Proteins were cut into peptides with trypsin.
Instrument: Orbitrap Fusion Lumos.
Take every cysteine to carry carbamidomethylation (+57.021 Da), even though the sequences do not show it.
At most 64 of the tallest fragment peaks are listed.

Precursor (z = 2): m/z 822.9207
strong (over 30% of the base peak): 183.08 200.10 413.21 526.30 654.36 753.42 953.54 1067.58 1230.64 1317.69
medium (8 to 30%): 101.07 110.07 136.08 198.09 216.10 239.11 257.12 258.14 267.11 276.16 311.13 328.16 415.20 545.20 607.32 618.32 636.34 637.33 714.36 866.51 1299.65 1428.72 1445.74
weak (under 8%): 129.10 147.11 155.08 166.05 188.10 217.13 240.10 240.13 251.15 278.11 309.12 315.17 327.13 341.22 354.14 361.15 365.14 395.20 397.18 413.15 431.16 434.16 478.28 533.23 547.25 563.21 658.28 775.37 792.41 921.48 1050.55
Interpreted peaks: 147.11 [y_1 +K]; 276.16 [y_2 +E]; 413.21 [y_3 +H]; 526.30 [y_4 +I]; 654.36 [y_5 +Q]; 753.42 [y_6 +V]; 866.51 [y_7 +I]; 953.54 [y_8 +S]; 1067.58 [y_9 +N]; 1230.64 [y_10 +Y]; 1317.69 [y_11 +S]; 1445.74 [y_12 +Q]; 200.10 [b_2 +AQ]; 328.16 [b_3 +Q]; 415.20 [b_4 +S]; 129.10 [y_1-H2O]; 258.14 [y_2-H2O]; 395.20 [y_3-H2O]; 636.34 [y_5-H2O]; 637.33 [y_5-NH3]; 1050.55 [y_9-NH3]; 607.32 [y_10-NH3++]; 1428.72 [y_12-NH3]; 714.36 [y_12-H2O++]; 183.08 [b_2-NH3]; 311.13 [b_3-NH3]; 397.18 [b_4-H2O]; 188.10 [QS-CO internal]; 198.09 [QS-H2O internal]; 216.10 [QS internal]; 239.11 [HE-CO internal]; 251.15 [IH internal]; 257.12 [QQ internal]; 267.11 [HE internal]; 278.11 [YN internal]; 315.17 [NSI internal]; 341.22 [IVQ internal]; 365.14 [SYN internal]; 478.28 [VQIH internal]; 101.07 [Q immonium]; 110.07 [H immonium]; 136.08 [Y immonium]
Top hit: AQQSYNSIVQIHEK
Assignment confidence: 99%
Chemical formula: C71H113N21O24
Mass error: +0.1 ppm
Intensity explained: 87%
Bond coverage: 12 of 13
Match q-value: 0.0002
Measured neutral mass: 1643.827 Da